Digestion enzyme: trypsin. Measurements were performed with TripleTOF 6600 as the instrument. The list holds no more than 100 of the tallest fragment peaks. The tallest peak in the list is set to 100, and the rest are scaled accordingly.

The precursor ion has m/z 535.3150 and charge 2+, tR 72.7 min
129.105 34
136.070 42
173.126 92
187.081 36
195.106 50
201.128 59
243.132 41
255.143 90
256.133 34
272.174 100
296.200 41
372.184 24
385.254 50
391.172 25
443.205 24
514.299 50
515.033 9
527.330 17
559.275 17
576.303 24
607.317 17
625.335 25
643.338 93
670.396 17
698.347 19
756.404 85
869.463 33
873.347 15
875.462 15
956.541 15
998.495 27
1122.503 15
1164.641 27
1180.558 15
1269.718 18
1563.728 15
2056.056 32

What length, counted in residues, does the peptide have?
Its length is 9 residues.

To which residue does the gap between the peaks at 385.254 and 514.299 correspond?
With a residue mass of 129.043, glutamate (E) matches the gap of 129.045.

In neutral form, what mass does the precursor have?
(m/z − 1.00728) × 2 = 1068.615 Da.

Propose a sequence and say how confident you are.
LSLLEEIPR, very high, 99%

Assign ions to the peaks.
y_2+: 272.174
y_5+: 643.338
a_2+: 173.126
y_2-NH3+: 255.143
y_4+: 514.299
y_3+: 385.254
internal LE: 243.132
b_3-H2O+: 296.200
y_5-H2O+: 625.335
y_8+: 956.541

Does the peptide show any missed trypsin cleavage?
Missed cleavages: none.